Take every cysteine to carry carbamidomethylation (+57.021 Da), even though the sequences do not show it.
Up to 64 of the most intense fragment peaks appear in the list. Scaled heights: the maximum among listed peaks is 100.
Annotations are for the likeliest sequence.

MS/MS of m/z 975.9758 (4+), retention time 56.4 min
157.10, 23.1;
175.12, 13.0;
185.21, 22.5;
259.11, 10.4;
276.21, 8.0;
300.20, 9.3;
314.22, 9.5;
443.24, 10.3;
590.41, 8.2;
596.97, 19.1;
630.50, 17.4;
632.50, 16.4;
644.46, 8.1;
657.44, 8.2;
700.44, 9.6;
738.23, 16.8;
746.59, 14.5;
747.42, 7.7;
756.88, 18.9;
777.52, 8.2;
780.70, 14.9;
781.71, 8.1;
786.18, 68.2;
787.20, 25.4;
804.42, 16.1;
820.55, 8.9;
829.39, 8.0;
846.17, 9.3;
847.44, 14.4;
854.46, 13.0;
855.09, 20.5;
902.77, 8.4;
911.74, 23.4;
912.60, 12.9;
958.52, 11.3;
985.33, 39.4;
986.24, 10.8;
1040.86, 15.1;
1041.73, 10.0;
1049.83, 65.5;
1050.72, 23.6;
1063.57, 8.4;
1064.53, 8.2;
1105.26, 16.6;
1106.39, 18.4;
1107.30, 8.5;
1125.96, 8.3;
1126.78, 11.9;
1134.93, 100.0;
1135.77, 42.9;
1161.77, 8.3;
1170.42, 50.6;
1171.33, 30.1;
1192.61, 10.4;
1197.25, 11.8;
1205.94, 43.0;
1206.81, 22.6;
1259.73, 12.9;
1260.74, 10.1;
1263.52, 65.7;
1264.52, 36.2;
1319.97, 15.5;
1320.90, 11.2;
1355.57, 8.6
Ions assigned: y1 +R (175.12), y5 (644.46), y10 (1259.73), y10++ (630.50), y13++ +PVD (786.18), y14++ +H (854.46), y15++ +N (911.74), y16++ +F (985.33), y17++ +E (1049.83), y18++ +I (1106.39), y19++ +G (1134.93), y19+++ (756.88), y20++ +A (1170.42), y20+++ (780.70), y21++ +A (1205.94), y23++ +LD (1319.97), y24++ +A (1355.57), b2 +AL (185.21), b3 +E (314.22), b4 +E (443.24), b5 +F (590.41), b7 +KE (847.44), b9 +SE (1063.57), b10 +E (1192.61), b10++ (596.97), b11++ +A (632.50), b13++ +LD (746.59), b16++ +AAG (846.17), b7-H2O (829.39), a2 or y1-H2O (157.10), b6-H2O or y17+++ (700.44), b17++ or y7 (902.77), b11 or y22++ (1263.52), y10 M+1 (1260.74)
Match: ALEEFKESEEALDAAGIEFNHPVDENNEEVLTRR
Est. probability: 0.99
Modifications: none
Molecular formula: C167H258N46O62
Calculated monoisotopic mass: 3899.8450 Da
From protein: 73 kDa paraflagellar rod protein (Tb03.26J7.510, Q580L2)
Position in protein: 503-536
Measured neutral mass: 3899.874 Da
Order not fixed by the main ion series: A1-L2, K6-E7, S8-E9, L12-D13, P22-D24, E25-E29, V30-R33

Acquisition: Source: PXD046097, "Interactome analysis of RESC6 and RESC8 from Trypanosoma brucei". Organism(s): Trypanosoma brucei. Sample details: strain: procyclic form 29-13; material: mitochondrial extract; extract: streptavidin pulldown of biotinylated proteins; genotype: parental (no TurboID). The peptides result from digestion with trypsin. Instrument and fragmentation method: Orbitrap Fusion Lumos, HCD. Fragment m/z values are accurate only to about 0.5.